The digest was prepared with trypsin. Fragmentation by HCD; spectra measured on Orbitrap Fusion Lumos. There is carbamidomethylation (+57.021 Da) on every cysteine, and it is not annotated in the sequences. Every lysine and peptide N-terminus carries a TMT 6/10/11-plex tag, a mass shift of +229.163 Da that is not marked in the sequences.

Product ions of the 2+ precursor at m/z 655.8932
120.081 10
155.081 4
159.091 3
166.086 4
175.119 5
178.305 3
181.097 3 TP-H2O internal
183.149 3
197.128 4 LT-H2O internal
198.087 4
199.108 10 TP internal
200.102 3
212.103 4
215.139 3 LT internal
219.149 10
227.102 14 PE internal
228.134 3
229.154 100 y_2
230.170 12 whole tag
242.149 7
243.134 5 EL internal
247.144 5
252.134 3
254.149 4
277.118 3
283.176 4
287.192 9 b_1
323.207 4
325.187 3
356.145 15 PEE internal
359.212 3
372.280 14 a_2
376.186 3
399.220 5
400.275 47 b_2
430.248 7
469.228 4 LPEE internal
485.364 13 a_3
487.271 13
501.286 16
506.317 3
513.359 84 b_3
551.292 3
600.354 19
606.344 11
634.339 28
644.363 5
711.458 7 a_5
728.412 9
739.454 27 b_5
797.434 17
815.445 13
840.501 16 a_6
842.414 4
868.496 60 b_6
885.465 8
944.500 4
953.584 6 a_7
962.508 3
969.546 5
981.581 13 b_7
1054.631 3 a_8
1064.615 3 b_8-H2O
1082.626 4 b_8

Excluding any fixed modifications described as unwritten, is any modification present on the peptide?
No, there is none to report.

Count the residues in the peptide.
10 residues in total.

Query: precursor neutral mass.
Computed: 1309.772 Da. Method: (m/z − 1.00728) × 2.

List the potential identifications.
GLLPEELTPL
Confidence: 99%

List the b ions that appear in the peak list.
b1, b2, b3, b5, b6, b7 and b8.